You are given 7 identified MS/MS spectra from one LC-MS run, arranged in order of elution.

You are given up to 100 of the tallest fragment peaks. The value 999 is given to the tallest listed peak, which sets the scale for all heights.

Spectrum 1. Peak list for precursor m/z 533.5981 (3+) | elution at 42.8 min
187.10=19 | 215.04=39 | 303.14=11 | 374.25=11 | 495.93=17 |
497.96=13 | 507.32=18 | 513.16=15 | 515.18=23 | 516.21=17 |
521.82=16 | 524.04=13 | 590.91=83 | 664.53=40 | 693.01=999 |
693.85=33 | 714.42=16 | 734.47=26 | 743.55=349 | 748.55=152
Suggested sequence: ITGFGEAQFTEDRK - probable
Precursor mass error: -0.7 ppm
Intensity explained: 80%
Bonds covered: 4 of 13
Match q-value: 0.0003
Species: Butyrivibrio fibrisolvens
Peaks accounted for: 215.04 b2, 590.91 y10^2, 664.53 y11^2, 693.01 y12^2, 734.47 y13-18^2, 743.55 y13^2

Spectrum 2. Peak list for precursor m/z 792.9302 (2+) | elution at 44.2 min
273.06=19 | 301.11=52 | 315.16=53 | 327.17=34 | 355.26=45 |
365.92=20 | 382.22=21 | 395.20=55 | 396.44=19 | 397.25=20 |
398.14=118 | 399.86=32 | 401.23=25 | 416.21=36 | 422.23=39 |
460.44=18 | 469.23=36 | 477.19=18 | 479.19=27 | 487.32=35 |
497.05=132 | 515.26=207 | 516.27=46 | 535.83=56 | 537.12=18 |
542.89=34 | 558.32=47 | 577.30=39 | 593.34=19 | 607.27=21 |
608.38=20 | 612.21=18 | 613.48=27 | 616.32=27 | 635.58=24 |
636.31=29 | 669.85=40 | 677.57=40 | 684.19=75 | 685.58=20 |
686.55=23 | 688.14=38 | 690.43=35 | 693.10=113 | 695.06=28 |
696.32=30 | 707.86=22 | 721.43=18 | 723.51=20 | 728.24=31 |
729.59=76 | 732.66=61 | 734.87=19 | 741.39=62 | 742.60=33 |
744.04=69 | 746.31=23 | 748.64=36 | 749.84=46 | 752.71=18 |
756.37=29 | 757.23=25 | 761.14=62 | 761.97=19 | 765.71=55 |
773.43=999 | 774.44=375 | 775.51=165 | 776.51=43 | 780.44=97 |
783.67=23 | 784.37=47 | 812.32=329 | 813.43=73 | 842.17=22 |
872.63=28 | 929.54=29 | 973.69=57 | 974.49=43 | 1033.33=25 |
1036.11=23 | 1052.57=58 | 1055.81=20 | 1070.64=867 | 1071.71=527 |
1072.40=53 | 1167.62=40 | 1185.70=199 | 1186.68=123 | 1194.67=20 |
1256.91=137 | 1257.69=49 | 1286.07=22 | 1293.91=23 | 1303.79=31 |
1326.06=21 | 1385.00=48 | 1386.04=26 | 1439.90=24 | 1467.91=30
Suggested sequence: VTGAADPTVPVSETLK - confident
Precursor mass error: +3.3 ppm
Intensity explained: 56%
Bonds covered: 6 of 15
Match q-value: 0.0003
Species: Butyrivibrio fibrisolvens
Peaks accounted for: 382.22 b5-18, 515.26 b6, 516.27 b6 iso1, 535.83 y10^2, 577.30 y5, 693.10 y14^2, 773.43 y7, 774.44 y7 iso1, 812.32 b9, 813.43 b9 iso1, 872.63 y8, 1052.57 y10-18, 1070.64 y10, 1071.71 y10 iso1, 1167.62 y11-18, 1185.70 y11, 1186.68 y11 iso1

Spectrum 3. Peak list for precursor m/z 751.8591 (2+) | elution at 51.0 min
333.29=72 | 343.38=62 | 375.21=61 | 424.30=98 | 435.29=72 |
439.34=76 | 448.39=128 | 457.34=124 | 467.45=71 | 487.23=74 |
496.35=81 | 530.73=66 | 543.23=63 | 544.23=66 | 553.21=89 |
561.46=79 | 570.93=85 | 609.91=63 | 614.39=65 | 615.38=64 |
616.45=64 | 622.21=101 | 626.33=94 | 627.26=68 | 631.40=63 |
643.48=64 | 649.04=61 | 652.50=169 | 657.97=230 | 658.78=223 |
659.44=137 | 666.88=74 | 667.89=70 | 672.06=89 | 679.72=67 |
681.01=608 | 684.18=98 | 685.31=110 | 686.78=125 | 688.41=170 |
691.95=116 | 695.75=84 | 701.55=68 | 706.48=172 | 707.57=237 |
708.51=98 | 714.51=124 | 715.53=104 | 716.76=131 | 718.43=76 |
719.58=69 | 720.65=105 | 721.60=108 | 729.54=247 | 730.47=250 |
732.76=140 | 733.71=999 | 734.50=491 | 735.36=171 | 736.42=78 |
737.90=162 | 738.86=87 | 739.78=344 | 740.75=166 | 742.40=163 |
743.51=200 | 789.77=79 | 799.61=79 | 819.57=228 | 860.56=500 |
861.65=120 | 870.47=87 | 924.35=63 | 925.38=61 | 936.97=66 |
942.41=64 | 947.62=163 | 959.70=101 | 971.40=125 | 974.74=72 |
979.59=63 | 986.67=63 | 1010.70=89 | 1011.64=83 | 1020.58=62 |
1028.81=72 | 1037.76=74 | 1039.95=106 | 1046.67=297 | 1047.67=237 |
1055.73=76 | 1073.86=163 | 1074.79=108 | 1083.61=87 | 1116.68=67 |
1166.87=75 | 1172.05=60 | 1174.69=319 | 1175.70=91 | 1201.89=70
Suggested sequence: AAGEGAGEIWIDEGK - confident
Precursor mass error: -0.8 ppm
Intensity explained: 27%
Bonds covered: 8 of 14
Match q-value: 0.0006
Species: Butyrivibrio fibrisolvens
Peaks accounted for: 333.29 y3, 439.34 b6-18, 448.39 y4, 457.34 b6, 496.35 b7-18, 561.46 y5, 652.50 y12^2, 681.01 y13^2, 729.54 y6-18, 730.47 y6-17, 860.56 y7, 861.65 y7 iso1, 942.41 b10, 1046.67 y9, 1047.67 y9 iso1, 1055.73 b11, 1174.69 y11, 1175.70 y11 iso1

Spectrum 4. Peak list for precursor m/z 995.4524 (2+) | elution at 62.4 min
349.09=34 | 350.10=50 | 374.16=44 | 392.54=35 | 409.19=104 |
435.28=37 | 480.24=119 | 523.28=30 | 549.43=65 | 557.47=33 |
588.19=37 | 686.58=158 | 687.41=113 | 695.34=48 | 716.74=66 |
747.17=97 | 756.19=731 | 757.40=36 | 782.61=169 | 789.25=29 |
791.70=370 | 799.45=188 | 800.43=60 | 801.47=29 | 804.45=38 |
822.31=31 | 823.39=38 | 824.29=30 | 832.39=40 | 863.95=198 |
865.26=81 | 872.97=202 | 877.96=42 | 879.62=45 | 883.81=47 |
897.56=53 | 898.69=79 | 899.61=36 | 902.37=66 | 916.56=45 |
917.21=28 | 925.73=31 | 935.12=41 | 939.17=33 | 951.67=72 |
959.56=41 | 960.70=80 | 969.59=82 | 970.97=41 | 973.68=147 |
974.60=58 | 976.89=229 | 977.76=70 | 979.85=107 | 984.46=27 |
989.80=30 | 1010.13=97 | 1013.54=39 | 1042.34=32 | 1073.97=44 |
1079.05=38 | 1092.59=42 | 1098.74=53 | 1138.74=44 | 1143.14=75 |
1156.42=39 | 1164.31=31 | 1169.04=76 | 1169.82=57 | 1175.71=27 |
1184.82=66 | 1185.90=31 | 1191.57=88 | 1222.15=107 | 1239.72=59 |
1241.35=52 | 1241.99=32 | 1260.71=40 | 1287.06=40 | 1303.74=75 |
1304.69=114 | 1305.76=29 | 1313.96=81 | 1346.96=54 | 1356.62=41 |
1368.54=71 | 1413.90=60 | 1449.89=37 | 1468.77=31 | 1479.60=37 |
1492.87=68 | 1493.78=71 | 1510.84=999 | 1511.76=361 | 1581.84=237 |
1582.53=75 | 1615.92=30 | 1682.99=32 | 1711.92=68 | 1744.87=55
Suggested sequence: NMYAPGDGNTAVLYFDGGK - confident
Precursor mass error: -1.8 ppm
Intensity explained: 56%
Bonds covered: 10 of 18
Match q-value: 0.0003
Species: Butyrivibrio fibrisolvens
Peaks accounted for: 409.19 b3, 480.24 b4, 523.28 y5, 686.58 y6, 747.17 y15-18^2, 756.19 y15^2, 782.61 y16-18^2, 791.70 y16^2, 799.45 y7, 800.43 y7 iso1, 863.95 y17-18^2, 872.97 y17^2, 898.69 y8, 899.61 y8 iso1, 902.37 b9-18, 969.59 y9, 1092.59 b11, 1184.82 y11, 1185.90 y11 iso1, 1191.57 b12, 1304.69 b13, 1305.76 b13 iso1, 1356.62 y13, 1492.87 y15-18, 1493.78 y15-17, 1510.84 y15, 1511.76 y15 iso1, 1581.84 y16, 1744.87 y17

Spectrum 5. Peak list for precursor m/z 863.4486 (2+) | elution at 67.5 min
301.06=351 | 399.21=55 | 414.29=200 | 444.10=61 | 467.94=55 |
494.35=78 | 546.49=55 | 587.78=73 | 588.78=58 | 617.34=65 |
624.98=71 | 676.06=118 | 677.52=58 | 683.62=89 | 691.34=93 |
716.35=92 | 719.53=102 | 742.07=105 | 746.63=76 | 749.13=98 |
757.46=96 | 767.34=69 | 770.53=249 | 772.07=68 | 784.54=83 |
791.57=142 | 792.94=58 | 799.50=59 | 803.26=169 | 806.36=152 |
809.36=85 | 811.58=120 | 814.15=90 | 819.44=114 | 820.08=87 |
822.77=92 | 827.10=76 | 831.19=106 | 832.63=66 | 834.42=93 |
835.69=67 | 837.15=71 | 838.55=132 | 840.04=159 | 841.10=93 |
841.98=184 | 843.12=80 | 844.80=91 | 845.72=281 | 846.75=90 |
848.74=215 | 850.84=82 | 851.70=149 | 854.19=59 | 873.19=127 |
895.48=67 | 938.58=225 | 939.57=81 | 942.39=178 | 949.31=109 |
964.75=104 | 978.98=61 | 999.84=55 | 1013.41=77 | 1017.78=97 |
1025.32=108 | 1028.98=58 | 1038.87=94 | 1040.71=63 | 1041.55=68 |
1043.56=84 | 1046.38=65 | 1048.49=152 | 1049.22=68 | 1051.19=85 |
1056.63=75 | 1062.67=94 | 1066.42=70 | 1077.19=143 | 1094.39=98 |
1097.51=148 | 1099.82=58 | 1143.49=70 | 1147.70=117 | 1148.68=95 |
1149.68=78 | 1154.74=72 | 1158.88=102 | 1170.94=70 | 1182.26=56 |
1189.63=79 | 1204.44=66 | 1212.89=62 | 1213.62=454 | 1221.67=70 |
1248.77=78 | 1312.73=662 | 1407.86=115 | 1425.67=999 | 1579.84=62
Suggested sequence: [Gln->pyro-Glu]-QLEAEETTASGIVLPGK - confident
Precursor mass error: -0.3 ppm
Intensity explained: 34%
Bonds covered: 7 of 16
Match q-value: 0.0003
Species: Butyrivibrio fibrisolvens
Peaks accounted for: 301.06 y3, 414.29 y4, 683.62 y7, 767.34 b7-17, 770.53 y8, 784.54 b7, 938.58 b9-18, 939.57 b9-18 iso1, 942.39 y10, 1043.56 y11 or b10, 1154.74 y12-18, 1213.62 b12, 1312.73 b13, 1407.86 b14-18, 1425.67 b14, 1579.84 b16

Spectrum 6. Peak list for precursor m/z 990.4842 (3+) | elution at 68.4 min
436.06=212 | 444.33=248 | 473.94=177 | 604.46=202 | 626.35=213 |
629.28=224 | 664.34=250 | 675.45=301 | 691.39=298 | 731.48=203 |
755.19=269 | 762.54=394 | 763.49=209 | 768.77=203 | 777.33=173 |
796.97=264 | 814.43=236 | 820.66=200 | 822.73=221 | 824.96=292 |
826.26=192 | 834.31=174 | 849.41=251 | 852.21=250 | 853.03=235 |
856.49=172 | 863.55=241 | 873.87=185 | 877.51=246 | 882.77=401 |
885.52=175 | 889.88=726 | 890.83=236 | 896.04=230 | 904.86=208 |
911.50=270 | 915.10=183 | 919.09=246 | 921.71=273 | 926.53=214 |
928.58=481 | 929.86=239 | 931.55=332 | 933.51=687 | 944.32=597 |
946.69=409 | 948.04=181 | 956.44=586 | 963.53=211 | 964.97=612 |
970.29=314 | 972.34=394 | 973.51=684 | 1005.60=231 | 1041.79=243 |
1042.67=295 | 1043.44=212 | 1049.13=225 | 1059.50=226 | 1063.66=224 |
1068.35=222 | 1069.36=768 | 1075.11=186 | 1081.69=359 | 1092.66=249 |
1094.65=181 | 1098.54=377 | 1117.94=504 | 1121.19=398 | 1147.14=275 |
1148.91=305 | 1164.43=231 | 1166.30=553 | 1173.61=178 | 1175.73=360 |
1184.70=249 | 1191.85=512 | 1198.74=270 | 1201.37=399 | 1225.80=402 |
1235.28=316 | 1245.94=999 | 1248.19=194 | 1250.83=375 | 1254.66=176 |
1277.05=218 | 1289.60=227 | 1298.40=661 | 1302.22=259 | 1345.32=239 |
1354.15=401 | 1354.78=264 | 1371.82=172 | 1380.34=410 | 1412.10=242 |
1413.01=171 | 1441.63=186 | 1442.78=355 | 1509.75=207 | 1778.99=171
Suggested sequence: VAVVYWSGTGNTAAMAQAVSDGASATGAEVK - probable
Precursor mass error: +2.4 ppm
Intensity explained: 19%
Bonds covered: 12 of 30
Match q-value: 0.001
Species: Butyrivibrio fibrisolvens
Peaks accounted for: 604.46 y6, 675.45 y7, 731.48 y16^2, 755.19 b15^2, 762.54 y8, 763.49 y8 iso1, 796.97 y17^2, 889.88 b18^2, 963.53 b9, 1005.60 y11, 1069.36 b22^2, 1092.66 y12, 1173.61 y13-18, 1191.85 y13, 1298.40 b28^2, 1412.10 b30^2, 1778.99 b18

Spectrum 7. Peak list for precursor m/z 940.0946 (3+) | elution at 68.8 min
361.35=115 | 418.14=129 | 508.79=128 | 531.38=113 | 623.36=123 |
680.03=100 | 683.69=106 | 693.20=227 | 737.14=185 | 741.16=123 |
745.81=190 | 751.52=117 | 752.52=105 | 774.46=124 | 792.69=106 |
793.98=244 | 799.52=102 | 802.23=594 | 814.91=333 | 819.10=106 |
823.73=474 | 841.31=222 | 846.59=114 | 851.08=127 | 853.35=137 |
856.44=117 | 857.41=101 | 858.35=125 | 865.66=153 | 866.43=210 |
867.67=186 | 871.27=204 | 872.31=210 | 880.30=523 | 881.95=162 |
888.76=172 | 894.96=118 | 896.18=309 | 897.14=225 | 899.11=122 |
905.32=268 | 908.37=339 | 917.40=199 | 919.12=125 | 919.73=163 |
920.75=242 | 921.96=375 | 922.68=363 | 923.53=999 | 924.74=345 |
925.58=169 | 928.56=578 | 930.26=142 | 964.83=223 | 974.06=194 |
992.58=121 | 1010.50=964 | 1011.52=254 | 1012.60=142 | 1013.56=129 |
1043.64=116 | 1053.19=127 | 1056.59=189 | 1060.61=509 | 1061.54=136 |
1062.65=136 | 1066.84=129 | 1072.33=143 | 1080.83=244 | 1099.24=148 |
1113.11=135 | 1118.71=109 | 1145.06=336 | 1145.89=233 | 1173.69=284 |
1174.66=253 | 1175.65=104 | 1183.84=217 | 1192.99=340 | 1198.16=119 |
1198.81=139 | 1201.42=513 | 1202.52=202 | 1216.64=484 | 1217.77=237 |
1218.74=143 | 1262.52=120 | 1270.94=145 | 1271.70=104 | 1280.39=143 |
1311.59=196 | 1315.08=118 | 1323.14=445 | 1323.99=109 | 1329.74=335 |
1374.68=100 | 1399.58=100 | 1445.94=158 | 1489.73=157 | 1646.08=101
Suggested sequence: NFGVIQTNSVGVIDNSYSGDQDM[Oxidation]WR - confident
Precursor mass error: -1.6 ppm
Intensity explained: 40%
Bonds covered: 14 of 24
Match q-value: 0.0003
Species: Butyrivibrio fibrisolvens
Peaks accounted for: 361.35 y2, 418.14 b4, 531.38 b5, 623.36 y4, 751.52 y5, 802.23 y13^2, 823.73 b16^2, 856.44 b8-18, 866.43 y6, 880.30 y15^2, 896.18 b17-18^2, 905.32 b17^2 or y7-18, 923.53 y7, 1010.50 y8, 1011.52 y8 iso1, 1043.64 b10-17, 1060.61 b10, 1061.54 b10 iso1, 1080.83 y19^2, 1173.69 y9, 1174.66 y9 iso1, 1201.42 y21^2, 1216.64 b12, 1217.77 b12 iso1, 1329.74 b13, 1374.68 y11, 1489.73 y12, 1646.08 b16

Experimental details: Cleavage enzyme: trypsin. Fragmentation used: CID. MS2 resolution: low (0.5 m/z tolerance).